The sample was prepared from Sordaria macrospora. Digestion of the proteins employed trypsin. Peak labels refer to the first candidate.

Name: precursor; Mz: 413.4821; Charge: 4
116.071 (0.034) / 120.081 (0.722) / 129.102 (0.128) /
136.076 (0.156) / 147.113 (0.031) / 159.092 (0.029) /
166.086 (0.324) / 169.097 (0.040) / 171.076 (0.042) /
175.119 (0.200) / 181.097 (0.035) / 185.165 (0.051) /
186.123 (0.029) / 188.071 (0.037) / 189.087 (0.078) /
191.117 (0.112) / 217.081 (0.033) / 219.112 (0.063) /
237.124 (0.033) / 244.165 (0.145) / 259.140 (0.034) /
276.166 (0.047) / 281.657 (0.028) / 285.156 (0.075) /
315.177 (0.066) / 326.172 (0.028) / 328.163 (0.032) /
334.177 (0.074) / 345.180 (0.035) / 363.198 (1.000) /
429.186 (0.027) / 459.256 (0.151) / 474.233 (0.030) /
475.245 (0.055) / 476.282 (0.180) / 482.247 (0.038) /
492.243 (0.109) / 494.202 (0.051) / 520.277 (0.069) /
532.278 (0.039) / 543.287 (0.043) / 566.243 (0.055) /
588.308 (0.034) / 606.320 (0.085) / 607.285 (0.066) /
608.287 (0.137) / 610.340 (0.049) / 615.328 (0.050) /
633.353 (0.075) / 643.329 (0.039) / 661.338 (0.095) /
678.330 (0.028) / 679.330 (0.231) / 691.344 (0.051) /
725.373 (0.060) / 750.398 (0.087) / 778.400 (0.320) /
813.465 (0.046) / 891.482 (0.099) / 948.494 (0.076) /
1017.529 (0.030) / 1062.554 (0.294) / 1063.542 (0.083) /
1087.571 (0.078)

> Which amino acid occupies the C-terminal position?
The residue is arginine (R).

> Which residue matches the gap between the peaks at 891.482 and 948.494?
Difference 57.012, in line with glycine (G) (residue mass 57.021).

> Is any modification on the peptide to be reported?
No, nothing to report.

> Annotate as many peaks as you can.
363.198 y3; 778.400 b6; 1062.554 b9; 679.330 b5; 175.119 y1; 476.282 y4; 136.076 imm. Y; 459.256 b12 3+; 891.482 b7; 189.087 int ST; 948.494 b8; 285.156 int IGN; 566.243 b4; 276.166 y2; 171.076 int ST-H2O; 259.140 y2-NH3; 429.186 b3

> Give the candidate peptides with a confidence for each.
YQHHLVIGNLLSTR - 99%